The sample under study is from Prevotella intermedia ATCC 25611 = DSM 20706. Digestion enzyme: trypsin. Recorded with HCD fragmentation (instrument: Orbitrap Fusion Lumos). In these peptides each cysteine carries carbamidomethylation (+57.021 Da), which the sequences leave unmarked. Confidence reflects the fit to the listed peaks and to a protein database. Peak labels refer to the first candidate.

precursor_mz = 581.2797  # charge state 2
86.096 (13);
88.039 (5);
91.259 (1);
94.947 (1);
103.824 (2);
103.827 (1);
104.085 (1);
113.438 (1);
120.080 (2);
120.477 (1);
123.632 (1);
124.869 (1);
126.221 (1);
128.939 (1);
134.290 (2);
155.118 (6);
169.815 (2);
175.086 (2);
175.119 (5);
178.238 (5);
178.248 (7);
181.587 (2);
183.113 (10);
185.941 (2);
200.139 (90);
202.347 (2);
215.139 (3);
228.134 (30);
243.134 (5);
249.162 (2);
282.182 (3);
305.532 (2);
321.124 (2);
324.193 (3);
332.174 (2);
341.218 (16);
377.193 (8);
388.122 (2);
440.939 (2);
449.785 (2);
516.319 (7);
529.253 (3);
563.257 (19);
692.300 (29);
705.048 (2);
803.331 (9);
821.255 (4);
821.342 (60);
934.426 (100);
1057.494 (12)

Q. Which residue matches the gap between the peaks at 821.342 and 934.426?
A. The gap amounts to 113.084; the matching residue is leucine or isoleucine (L/I) at residue mass 113.084.

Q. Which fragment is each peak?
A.
175.12 → y1 +R
377.19 → y2 +W[+15.9949]
563.26 → y4 +GE
692.30 → y5 +E
821.34 → y6 +E
934.43 → y7 +L
228.13 → b2 +NL
341.22 → b3 +L
803.33 → y6-H2O
324.19 → b3-NH3
200.14 → a2
215.14 → internal LE-CO
243.13 → internal LE
86.10 → immonium L/I

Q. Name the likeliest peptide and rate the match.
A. NLLEEGEW[+15.9949]R
Assignment confidence: 0.90